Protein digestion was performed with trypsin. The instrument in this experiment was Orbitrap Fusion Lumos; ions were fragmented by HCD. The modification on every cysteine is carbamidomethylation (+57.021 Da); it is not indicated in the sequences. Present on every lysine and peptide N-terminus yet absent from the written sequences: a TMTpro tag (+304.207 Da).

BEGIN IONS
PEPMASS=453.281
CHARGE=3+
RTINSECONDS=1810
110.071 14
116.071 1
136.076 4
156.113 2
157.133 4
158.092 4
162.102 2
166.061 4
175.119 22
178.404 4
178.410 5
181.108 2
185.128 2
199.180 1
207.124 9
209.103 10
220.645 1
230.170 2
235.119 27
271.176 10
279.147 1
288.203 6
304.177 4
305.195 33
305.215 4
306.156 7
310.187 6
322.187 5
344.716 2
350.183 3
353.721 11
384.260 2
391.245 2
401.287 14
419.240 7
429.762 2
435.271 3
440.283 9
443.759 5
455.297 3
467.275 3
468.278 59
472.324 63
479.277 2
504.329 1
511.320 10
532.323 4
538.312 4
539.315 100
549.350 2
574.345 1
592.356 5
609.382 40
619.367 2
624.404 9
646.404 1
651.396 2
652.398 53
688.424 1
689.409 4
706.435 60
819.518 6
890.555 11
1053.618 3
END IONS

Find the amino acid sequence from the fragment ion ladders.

The precursor is at m/z 453.281, its charge is 3+, and its neutral mass is 1356.821 Da.

y ladder (C-terminus first), start = water + proton (19.018):
y1 175.119: +156.101 = R
y2 288.203: +113.084 = L/I
y3 401.287: +113.084 = L/I
y4 472.324: +71.037 = A
y5 609.382: +137.058 = H
y6 706.435: +97.053 = P
y7 819.518: +113.083 = L/I
y8 890.555: +71.037 = A
Remaining mass between the last y ion and MH+: 467.27 = Y with the terminal +304.21

b ladder, starting at 1.007 for a proton, read from the N-terminus:
b1 468.278: +467.271 = Y with the terminal +304.21
b2 539.315: +71.037 = A
b3 652.398: +113.083 = L/I

Matched peptide: YALPHAILR. Calculated mass: 1356.820 Da. Telling L from I takes more than these masses.

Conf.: confident, 99%
Fragment assignments:
175.119	y1
288.203	y2
401.287	y3
472.324	y4
609.382	y5
305.195	y5^2+
706.435	y6
353.721	y6^2+
819.518	y7
890.555	y8
468.278	b1
539.315	b2
652.398	b3
443.759	b5^2+
479.277	b6^2+
592.356	b8^2+
158.092	y1-NH3
271.176	y2-NH3
384.260	y3-NH3
455.297	y4-NH3
689.409	y6-NH3
440.283	a1
511.320	a2
624.404	a3
157.133	internal-AL-CO
181.108	internal-HA-CO
185.128	internal-AL
207.124	internal-PH-CO
209.103	internal-HA
235.119	internal-PH
306.156	internal-PHA
322.187	internal-HAI
419.240	internal-ALPH
435.271	internal-HAIL
532.323	internal-PHAIL
110.071	imm. H
136.076	imm. Y
305.215	cleaved tag